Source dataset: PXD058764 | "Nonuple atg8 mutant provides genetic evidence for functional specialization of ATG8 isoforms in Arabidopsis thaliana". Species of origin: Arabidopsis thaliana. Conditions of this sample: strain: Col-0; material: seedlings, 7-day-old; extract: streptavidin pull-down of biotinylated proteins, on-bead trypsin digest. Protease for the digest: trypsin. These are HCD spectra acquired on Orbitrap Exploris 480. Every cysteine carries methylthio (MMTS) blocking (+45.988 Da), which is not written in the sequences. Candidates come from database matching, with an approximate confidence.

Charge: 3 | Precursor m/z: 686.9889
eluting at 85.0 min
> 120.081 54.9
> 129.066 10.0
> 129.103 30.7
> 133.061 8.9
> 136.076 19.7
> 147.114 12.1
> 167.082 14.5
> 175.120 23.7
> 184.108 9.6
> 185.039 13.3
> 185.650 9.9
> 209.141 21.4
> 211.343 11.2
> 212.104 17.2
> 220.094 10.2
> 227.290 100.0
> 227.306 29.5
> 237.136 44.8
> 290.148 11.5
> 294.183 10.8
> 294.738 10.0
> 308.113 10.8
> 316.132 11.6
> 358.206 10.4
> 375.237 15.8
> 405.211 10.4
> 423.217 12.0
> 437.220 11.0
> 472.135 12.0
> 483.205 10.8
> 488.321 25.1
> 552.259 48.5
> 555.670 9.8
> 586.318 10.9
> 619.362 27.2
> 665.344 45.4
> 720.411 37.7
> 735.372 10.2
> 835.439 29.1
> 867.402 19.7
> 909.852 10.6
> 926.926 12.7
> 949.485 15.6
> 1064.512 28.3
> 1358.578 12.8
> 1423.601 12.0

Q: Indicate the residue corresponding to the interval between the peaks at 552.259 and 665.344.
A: Delta = 113.085; match: leucine or isoleucine (L/I) (residue mass 113.084).

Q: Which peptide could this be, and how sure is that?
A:
* HVWELSDQDNDTMLSLR - 99%

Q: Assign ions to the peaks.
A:
175.120,y1
375.237,y3
488.321,y4
619.362,y5
720.411,y6
835.439,y7
949.485,y8
1064.512,y9
237.136,b2
423.217,b3
552.259,b4
665.344,b5
867.402,b7
209.141,a2
316.132,internal WE

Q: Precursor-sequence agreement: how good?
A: By calculation the m/z is 686.9898, which means an error of -1.4 ppm.